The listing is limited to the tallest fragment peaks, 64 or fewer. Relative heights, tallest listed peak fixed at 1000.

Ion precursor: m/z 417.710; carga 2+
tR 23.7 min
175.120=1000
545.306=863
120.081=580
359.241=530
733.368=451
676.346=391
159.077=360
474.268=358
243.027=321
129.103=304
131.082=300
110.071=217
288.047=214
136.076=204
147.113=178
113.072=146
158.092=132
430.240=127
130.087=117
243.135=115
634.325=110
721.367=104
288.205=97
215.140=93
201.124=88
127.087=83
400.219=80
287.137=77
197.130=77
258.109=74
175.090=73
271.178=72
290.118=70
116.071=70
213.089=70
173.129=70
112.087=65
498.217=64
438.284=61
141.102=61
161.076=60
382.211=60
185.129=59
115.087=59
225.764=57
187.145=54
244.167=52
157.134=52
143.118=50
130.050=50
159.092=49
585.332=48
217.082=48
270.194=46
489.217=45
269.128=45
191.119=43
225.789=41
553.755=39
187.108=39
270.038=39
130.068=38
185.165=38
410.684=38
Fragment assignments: y1 (175.12) | y2 (288.21) | y3 (359.24) | y4 (474.27) | y5 (545.31) | y6 (676.35) | y7 (733.37) | b2 (159.08) | b3 (290.12) | y1-NH3 (158.09) | y2-H2O (270.19) | y2-NH3 (271.18) | a2 (131.08) | internal AL-CO (157.13) | internal AL (185.13) | internal ADA (258.11) | imm R-NH3 (112.09)
Likeliest peptide: TGMADALR (prob. 99%)
Mods: none
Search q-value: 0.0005

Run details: This one is from Triticum aestivum. Sample details: material: protoplasts; genotype: transient expression of TaSGT1-GFP; treatment: bait TaSGT1-GFP; time: 16 h after transfection; extract: immunoprecipitation eluate. The peptides result from digestion with trypsin. Fragmentation = HCD.